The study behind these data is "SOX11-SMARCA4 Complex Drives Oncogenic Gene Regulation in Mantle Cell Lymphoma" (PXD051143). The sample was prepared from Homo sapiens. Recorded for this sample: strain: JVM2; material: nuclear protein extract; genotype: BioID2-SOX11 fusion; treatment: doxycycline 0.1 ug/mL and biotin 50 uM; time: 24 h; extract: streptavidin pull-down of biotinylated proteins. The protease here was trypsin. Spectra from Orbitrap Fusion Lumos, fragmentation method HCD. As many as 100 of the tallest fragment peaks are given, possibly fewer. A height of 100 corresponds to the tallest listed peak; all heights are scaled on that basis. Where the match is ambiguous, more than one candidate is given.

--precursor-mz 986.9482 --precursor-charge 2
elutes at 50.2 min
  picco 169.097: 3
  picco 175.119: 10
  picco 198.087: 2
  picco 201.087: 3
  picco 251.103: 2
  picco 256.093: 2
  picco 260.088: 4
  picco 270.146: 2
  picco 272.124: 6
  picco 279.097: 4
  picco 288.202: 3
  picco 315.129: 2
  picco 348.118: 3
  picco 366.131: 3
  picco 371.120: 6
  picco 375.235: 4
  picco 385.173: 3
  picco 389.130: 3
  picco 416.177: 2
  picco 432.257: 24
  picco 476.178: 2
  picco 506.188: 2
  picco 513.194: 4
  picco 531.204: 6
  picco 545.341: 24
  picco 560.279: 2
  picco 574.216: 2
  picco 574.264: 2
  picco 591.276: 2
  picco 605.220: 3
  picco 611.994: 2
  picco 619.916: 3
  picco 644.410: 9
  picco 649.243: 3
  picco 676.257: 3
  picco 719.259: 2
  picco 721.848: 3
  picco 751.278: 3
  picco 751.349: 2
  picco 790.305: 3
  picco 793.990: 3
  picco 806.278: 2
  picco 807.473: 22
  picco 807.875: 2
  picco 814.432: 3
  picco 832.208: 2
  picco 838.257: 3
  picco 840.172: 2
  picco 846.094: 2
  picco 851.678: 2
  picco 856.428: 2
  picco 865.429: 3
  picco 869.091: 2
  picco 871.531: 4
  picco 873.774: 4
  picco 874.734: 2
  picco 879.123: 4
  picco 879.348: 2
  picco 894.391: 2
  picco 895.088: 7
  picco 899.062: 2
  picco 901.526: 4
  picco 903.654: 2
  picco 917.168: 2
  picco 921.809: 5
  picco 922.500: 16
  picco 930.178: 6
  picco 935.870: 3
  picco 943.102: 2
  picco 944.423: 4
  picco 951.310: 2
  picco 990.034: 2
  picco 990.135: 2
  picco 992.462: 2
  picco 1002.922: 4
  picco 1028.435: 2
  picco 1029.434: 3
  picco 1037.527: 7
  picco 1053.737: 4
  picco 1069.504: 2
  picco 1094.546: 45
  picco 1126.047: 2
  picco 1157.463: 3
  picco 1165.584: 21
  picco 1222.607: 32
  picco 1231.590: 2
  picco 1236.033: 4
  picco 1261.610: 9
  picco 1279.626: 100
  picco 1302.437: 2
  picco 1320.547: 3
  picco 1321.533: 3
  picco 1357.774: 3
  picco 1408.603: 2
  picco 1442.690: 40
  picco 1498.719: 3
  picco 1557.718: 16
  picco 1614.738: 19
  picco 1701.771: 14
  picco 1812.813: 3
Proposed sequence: AAQ(+0.98)SGDYGGAGDDYVLGSLR (95%)
Intensity explained: 72%; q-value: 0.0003; Species: Homo sapiens; Measured neutral mass: 1971.882 Da
Annotation:
  175.119 y1
  288.202 y2
  375.235 y3
  432.257 y4
  545.341 y5
  644.410 y6
  807.473 y7
  922.500 y8
  1037.527 y9
  1094.546 y10
  1165.584 y11
  1222.607 y12
  1279.626 y13
  1442.690 y14
  721.848 y14^2
  1557.718 y15
  1614.738 y16
  807.875 y16^2
  1701.771 y17
  272.124 b3
  416.177 b5
  531.204 b6
  879.348 b10
  1261.610 y13-H2O
  1812.813 y18-H2O
  513.194 b6-H2O
  676.257 b7-H2O
  790.305 b9-H2O
  201.087 int(AQ(+0.98))
  251.103 int(DY-CO)
  260.088 int(SGD)
  279.097 int(DY)
  389.130 int(Q(+0.98)SGD)